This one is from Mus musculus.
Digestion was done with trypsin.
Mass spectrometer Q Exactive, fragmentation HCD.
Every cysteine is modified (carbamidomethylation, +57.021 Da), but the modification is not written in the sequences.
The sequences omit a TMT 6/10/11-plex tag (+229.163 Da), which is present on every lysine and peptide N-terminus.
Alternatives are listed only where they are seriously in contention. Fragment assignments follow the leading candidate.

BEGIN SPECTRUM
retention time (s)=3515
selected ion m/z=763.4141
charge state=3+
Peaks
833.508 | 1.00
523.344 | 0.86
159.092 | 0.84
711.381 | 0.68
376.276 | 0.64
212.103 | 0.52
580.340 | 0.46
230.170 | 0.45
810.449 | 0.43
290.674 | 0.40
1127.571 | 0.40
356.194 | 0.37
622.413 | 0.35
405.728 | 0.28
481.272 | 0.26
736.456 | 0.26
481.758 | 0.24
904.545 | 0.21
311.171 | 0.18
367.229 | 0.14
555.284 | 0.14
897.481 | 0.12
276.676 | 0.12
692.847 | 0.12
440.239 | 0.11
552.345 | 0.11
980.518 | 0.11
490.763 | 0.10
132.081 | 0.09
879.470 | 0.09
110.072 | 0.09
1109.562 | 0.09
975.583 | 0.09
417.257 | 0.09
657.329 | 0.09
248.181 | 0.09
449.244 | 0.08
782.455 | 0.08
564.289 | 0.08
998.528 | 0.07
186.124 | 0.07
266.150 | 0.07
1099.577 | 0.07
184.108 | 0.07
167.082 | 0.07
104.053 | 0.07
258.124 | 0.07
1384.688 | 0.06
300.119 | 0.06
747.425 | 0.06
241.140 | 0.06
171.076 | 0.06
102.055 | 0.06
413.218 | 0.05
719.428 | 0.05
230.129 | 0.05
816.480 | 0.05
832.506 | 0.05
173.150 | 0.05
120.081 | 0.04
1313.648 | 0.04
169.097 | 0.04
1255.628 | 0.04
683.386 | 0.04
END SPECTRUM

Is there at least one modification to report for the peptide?
None to report.

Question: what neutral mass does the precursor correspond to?
2287.220 Da, which is the difference m/z − 1.00728 multiplied by 3.

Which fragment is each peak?
102.055 is Imm-E, 104.053 is Imm-M, 110.072 is Imm-H, 120.081 is Imm-F, 159.092 is Imm-W, 169.097 is int. AP, 184.108 is int. PN-CO, 212.103 is int. PN, 230.129 is int. WA-CO, 230.170 is intact tag, 241.140 is b2^2+, 258.124 is int. WA, 290.674 is b3^2+, 311.171 is int. PNV, 356.194 is b4^2+, 367.229 is b1, 376.276 is y1, 405.728 is b5^2+, 417.257 is y5^2+, 440.239 is b6-H2O^2+, 449.244 is b6^2+, 481.272 is b2, 490.763 is b7-H2O^2+, 523.344 is y2, 552.345 is a3, 555.284 is b8-H2O^2+, 564.289 is b8^2+, 580.340 is b3, 622.413 is y3, 657.329 is b9^2+, 683.386 is a4, 692.847 is b10^2+, 711.381 is b4, 719.428 is y4-NH3, 736.456 is y4, 782.455 is a5, 810.449 is b5, 816.480 is y5-NH3, 833.508 is y5, 879.470 is b6-H2O, 897.481 is b6, 904.545 is y6, 975.583 is y7, 980.518 is b7-H2O, 998.528 is b7, 1099.577 is a8, 1109.562 is b8-H2O, 1127.571 is b8, 1313.648 is b9, 1384.688 is b10

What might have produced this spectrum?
{"HNVMVSTEWAAPNVFK": 0.99}

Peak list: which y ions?
y1, y2, y3, y4, y5, y6 and y7.

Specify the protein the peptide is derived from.
Selenium-binding protein 2 (Selenbp2, Q63836), residues 196 to 211; it is shared, with other genes numbering 1.

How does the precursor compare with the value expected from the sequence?
The calculated m/z equals 763.4136; accordingly, the error equals +0.7 ppm.